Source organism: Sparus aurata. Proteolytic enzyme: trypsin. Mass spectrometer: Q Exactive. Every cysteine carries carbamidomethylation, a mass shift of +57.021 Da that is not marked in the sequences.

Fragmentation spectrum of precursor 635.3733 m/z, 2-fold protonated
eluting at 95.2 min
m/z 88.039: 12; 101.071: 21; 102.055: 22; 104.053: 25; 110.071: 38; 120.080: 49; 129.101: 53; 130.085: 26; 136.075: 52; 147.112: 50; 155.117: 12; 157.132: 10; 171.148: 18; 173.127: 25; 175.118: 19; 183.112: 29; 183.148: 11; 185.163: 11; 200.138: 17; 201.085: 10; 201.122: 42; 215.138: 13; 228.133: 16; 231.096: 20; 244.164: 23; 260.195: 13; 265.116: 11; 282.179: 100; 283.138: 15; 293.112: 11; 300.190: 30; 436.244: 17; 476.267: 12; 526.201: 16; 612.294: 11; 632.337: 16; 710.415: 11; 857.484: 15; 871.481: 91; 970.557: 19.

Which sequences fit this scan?
LSVVPANISELK, probability 99%

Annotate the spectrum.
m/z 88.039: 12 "?"; 101.071: 21 "?"; 102.055: 22 "E immonium"; 104.053: 25 "?"; 110.071: 38 "?"; 120.080: 49 "?"; 129.101: 53 "y1-H2O"; 130.085: 26 "y1-NH3"; 136.075: 52 "?"; 147.112: 50 "y1"; 155.117: 12 "?"; 157.132: 10 "?"; 171.148: 18 "?"; 173.127: 25 "a2"; 175.118: 19 "?"; 183.112: 29 "b2-H2O"; 183.148: 11 "?"; 185.163: 11 "?"; 200.138: 17 "int(NI-CO)"; 201.085: 10 "?"; 201.122: 42 "b2"; 215.138: 13 "?"; 228.133: 16 "int(NI)"; 231.096: 20 "?"; 244.164: 23 "?"; 260.195: 13 "y2"; 265.116: 11 "?"; 282.179: 100 "b3-H2O"; 283.138: 15 "int(PAN)"; 293.112: 11 "?"; 300.190: 30 "b3"; 436.244: 17 "y8++"; 476.267: 12 "y4"; 526.201: 16 "?"; 612.294: 11 "int(PANISE)"; 632.337: 16 "?"; 710.415: 11 "?"; 857.484: 15 "?"; 871.481: 91 "y8"; 970.557: 19 "y9".

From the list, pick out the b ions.
b2 and b3.

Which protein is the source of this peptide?
Ras suppressor protein 1 (RSU1, A0A671X8S8), residues 62 to 73.